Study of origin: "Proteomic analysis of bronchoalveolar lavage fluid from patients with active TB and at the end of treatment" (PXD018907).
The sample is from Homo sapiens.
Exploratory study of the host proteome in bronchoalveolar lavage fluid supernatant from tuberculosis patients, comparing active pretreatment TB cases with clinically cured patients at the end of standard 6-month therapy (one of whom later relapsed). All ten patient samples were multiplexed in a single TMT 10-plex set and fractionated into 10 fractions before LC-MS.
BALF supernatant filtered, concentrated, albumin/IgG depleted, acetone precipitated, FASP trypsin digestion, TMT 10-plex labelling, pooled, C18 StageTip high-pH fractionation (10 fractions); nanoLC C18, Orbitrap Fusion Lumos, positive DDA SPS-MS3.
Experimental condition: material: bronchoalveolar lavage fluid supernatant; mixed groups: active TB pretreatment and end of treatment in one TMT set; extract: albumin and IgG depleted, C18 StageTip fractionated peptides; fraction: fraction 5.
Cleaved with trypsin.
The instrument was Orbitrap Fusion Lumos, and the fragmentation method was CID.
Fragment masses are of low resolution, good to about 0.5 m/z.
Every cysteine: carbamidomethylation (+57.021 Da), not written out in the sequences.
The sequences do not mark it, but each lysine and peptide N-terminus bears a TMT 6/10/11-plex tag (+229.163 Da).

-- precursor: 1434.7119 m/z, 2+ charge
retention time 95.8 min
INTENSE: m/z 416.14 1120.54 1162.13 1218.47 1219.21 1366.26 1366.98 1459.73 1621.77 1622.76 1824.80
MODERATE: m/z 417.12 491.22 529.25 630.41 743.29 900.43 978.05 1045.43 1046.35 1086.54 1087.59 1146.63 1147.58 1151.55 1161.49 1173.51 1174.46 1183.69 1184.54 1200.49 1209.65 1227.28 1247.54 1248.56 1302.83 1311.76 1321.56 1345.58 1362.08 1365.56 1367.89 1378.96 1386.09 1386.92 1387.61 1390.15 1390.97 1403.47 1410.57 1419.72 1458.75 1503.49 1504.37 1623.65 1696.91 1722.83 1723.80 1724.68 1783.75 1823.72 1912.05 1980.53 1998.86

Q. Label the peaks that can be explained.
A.
416.14 → y4+
529.25 → y5+
630.41 → y6+
743.29 → y7+
1045.43 → y10+
1146.63 → y11+
1247.54 → y12+
1410.57 → y13+
491.22 → b2+
900.43 → b6+
1086.54 → b8+
1173.51 → b9+
1345.58 → b11+
1458.75 → b12+
1621.77 → b13+
1722.83 → b14+
1823.72 → b15+
417.12 → y4+ M+1
1087.59 → b8+ M+1
1147.58 → y11+ M+1
1174.46 → b9+ M+1
1248.56 → y12+ M+1
1723.80 → b14+ M+1

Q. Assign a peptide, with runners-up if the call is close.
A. {"NFPPSQDASGDLYTTSSQLTLPATQ": "confident"}